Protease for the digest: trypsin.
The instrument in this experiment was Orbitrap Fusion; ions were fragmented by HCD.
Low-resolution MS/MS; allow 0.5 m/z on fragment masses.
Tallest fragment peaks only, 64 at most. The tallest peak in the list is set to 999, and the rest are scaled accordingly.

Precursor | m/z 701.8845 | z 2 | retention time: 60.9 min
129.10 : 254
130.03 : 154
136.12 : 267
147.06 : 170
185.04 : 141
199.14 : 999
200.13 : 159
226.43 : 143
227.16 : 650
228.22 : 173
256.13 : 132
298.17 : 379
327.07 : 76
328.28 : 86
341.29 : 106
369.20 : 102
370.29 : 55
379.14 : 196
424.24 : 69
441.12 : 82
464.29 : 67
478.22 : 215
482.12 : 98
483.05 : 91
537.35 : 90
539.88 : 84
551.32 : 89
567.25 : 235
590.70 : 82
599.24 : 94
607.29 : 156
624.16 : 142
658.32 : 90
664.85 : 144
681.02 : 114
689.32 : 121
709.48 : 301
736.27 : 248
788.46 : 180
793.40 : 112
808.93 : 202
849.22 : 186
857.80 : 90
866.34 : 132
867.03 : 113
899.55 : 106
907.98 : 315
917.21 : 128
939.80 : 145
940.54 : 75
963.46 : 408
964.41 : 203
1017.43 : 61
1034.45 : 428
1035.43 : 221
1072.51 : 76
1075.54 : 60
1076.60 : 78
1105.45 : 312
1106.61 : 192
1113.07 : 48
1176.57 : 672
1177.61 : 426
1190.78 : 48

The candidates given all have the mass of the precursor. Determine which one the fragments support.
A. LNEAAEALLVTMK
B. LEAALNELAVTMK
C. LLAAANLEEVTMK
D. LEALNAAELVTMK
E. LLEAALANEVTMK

Answer: C

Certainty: 0.99
Peaks accounted for: 147.06 y1; 379.14 y3; 478.22 y4; 607.29 y5; 736.27 y6; 963.46 y8; 482.12 y8²⁺; 1034.45 y9; 1105.45 y10; 1176.57 y11; 227.16 b2; 298.17 b3; 369.20 b4; 129.10 y1-H2O; 1017.43 y9-NH3; 537.35 b6-NH3; 199.14 a2; 341.29 a4; 964.41 y8 M+1; 1035.43 y9 M+1; 1106.61 y10 M+1; 1177.61 y11 M+1